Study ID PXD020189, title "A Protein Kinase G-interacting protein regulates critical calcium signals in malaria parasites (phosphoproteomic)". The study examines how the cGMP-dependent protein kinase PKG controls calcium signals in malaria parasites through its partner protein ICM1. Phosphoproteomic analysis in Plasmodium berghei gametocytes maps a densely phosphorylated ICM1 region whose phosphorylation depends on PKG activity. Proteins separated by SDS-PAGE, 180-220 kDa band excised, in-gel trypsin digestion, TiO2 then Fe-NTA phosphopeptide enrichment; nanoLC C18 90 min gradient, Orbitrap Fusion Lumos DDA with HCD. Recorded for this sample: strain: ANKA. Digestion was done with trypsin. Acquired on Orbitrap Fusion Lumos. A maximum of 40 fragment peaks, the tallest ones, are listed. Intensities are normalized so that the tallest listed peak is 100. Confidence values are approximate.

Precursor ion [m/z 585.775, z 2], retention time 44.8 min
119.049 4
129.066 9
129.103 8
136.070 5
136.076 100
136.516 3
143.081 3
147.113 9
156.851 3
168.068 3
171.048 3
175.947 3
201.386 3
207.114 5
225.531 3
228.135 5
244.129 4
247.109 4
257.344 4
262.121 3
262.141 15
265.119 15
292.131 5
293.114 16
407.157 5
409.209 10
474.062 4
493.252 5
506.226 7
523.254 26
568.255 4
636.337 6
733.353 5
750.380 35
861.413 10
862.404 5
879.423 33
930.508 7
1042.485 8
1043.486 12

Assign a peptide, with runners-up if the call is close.
GAYENINFDK (0.99)

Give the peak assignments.
y1: 147.113
y2: 262.141
y3: 409.209
y4: 523.254
y5: 636.337
y6: 750.380
y7: 879.423
y8: 1042.485
b2: 129.066
b3: 292.131
y1-H2O: 129.103
y2-H2O: 244.129
y4-NH3: 506.226
y6-NH3: 733.353
y7-H2O: 861.413
y7-NH3: 862.404
int(NI): 228.135
int(NF): 262.121
int(YE-CO): 265.119
int(YE): 293.114
int(YEN): 407.157
imm Y: 136.076

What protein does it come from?
Uncharacterized protein (PBANKA_1120100, A0A509AKU7), residues 1240 to 1249.

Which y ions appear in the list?
y1, y2, y3, y4, y5, y6, y7 and y8.